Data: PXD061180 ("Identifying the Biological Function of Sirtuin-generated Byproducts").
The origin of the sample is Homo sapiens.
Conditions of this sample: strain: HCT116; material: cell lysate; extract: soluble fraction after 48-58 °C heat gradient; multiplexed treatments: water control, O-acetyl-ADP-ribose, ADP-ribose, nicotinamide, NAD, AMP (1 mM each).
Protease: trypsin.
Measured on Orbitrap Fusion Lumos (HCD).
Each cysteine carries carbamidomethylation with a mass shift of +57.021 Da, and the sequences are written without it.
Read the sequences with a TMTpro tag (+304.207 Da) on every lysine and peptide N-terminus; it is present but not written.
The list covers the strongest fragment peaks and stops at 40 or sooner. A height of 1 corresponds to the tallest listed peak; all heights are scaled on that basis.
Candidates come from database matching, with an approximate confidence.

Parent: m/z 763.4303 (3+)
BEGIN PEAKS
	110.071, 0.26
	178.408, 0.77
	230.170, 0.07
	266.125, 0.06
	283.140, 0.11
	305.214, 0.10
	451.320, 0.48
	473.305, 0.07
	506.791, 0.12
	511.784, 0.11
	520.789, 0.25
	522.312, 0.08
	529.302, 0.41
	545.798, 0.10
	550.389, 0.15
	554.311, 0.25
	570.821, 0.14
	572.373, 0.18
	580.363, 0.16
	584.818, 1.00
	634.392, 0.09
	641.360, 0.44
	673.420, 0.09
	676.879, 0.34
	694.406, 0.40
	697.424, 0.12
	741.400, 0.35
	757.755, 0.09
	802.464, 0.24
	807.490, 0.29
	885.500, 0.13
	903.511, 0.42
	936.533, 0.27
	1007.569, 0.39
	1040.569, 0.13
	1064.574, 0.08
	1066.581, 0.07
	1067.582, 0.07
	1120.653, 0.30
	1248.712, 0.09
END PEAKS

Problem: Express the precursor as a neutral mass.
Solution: M = (m/z − 1.00728) × 3 = 2287.269 Da.

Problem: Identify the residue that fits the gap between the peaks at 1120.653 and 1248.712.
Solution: The gap amounts to 128.059; the matching residue is glutamine (Q) at residue mass 128.059.

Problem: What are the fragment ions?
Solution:
- b8 2+, 584.82
- y1, 451.32
- b9 2+, 641.36
- b6, 903.51
- y3, 694.41
- y6, 1007.57
- b11 2+, 741.40
- b10 2+, 676.88
- y7, 1120.65
- y4, 807.49
- y5, 936.53
- immonium H, 110.07
- b7 2+, 520.79
- b5, 802.46
- b3, 572.37
- y2, 580.36
- b7, 1040.57
- b6-H2O, 885.50
- b7-H2O 2+, 511.78
- tag ion, 305.21
- b4, 673.42
- parent-NH3 3+, 757.76
- y8, 1248.71
- b2, 473.31
- internal-HQ, 266.13

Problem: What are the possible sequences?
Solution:
1) PAVTETHQLAELNEK (prob. 99%)